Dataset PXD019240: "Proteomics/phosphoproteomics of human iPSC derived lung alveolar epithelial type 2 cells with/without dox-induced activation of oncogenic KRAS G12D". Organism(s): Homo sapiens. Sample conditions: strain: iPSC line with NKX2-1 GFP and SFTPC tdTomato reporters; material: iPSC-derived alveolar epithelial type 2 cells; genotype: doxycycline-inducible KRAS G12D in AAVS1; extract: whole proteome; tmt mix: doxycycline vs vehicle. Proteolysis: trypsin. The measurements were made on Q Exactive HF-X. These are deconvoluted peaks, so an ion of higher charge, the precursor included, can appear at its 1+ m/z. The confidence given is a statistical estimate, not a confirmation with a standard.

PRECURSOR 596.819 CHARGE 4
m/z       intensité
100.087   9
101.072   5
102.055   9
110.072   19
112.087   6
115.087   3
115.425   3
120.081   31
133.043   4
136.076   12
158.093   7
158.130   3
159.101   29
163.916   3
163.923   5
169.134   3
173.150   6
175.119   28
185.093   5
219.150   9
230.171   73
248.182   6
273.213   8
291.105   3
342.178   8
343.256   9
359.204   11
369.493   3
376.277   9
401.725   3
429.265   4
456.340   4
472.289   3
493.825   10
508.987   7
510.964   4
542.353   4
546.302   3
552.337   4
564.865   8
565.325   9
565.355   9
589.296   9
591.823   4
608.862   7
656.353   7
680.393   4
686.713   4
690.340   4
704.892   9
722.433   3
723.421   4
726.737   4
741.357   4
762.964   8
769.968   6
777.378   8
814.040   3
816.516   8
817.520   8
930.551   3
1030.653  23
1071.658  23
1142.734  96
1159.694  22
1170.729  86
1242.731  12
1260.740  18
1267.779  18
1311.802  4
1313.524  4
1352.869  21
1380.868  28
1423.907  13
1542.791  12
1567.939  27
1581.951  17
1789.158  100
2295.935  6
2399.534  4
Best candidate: [TMT6plex]-LLC[Carbamidomethyl]GK[TMT6plex]ETM[Oxidation]VTSTTEPSR
Confidence in the match: 0.99
Intensity explained: 24%; Bond coverage: 10 of 16; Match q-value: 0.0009; Order taken from the database: C3-K5, M8-T10, T13-E14, P15-S16
Identified fragments: 102.055 -> imm(E), 112.087 -> imm(R-NH3), 133.043 -> imm(C(cam)), 158.093 -> y_1-NH3, 175.119 -> y_1, 230.171 -> intact tag, 342.178 -> y_3-NH3, 343.256 -> b_1, 359.204 -> y_3, 456.340 -> b_2, 589.296 -> y_5, 690.340 -> y_6, 777.378 -> y_7, 1030.653 -> b_5, 1159.694 -> b_6, 1242.731 -> b_7-H2O, 1260.740 -> b_7